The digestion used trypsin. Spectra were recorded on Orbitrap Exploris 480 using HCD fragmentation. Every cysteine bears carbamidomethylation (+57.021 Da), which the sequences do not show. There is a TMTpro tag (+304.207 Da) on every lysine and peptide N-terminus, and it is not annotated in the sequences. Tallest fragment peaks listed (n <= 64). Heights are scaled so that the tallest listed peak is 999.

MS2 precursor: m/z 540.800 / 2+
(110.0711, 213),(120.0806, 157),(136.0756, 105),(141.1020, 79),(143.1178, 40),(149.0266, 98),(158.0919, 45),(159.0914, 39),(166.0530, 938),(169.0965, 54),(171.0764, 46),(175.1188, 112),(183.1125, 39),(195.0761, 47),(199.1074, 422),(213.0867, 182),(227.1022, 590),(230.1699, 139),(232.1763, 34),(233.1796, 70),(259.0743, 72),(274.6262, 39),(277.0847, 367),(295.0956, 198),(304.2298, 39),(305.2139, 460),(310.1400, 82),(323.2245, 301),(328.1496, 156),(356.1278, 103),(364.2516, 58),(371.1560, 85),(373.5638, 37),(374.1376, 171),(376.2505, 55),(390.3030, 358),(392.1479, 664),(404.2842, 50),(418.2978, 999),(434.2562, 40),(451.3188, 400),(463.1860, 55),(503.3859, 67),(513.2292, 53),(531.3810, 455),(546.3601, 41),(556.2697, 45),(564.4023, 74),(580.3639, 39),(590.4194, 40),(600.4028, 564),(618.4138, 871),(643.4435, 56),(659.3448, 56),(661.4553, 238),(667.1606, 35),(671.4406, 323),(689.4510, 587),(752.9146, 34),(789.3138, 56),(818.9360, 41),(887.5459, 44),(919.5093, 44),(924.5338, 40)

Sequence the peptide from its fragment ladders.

The precursor ion at m/z 540.800 carries charge 2+, so its neutral mass is 1079.585 Da.

With water plus a proton (19.018) as the starting point, the y ladder from the C-terminus reads:
y1 166.0530: +147.0352 = M(+15.99)
y2 295.0956: +129.0426 = E
y3 392.1479: +97.0523 = P
y4 463.1860: +71.0381 = A
Intact peptide (MH+) less the final y ion: 617.41 = a gap that this step does not resolve

With a proton (1.007) as the starting point, the b ladder from the N-terminus reads:
b1 418.2978: +417.2905 = L/I with the terminal +304.21
b2 531.3810: +113.0832 = L/I
b3 618.4138: +87.0328 = S
b4 689.4510: +71.0372 = A
Last b ion to whole peptide (MH+, less water): 373.13 = a gap that this step does not resolve

IISAPEM[+15.9949] matches; calculated mass 1079.586 Da. Note that the steps do not separate L from I.

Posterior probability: 99%
Fragment annotation: internal AP-CO at 141.1020, y1 at 166.0530, internal AP at 169.0965, internal PE-CO at 199.1074, internal PE at 227.1022, y2-H2O at 277.0847, y2 at 295.0956, tag ion at 305.2139, y3-CH4SO at 328.1496, y3-H2O at 374.1376, a1 at 390.3030, y3 at 392.1479, b1 at 418.2978, y4 at 463.1860, a2 at 503.3859, b2 at 531.3810, a3 at 590.4194, b3-H2O at 600.4028, b3 at 618.4138, a4 at 661.4553, b4-H2O at 671.4406, b4 at 689.4510